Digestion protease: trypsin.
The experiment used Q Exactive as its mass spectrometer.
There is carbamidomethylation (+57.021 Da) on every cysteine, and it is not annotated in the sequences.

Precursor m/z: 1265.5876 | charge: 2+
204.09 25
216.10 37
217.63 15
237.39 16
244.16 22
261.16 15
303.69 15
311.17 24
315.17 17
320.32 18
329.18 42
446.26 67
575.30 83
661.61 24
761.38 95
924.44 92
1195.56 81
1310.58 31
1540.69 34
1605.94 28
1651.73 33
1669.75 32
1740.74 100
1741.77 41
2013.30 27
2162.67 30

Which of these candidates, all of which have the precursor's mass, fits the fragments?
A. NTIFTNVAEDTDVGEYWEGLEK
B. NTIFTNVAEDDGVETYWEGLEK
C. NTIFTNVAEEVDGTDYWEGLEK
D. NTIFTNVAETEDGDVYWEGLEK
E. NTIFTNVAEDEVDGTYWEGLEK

D, i.e. NTIFTNVAETEDGDVYWEGLEK.

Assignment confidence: firm, 99%
Annotation:
b2	216.10
IF internal	261.16
b3-18	311.17
TNV internal	315.17
b3	329.18
y4	446.26
y5	575.30
y6	761.38
y7	924.44
y10	1195.56
y11	1310.58
y13	1540.69
y14-18	1651.73
y14	1669.75
y15	1740.74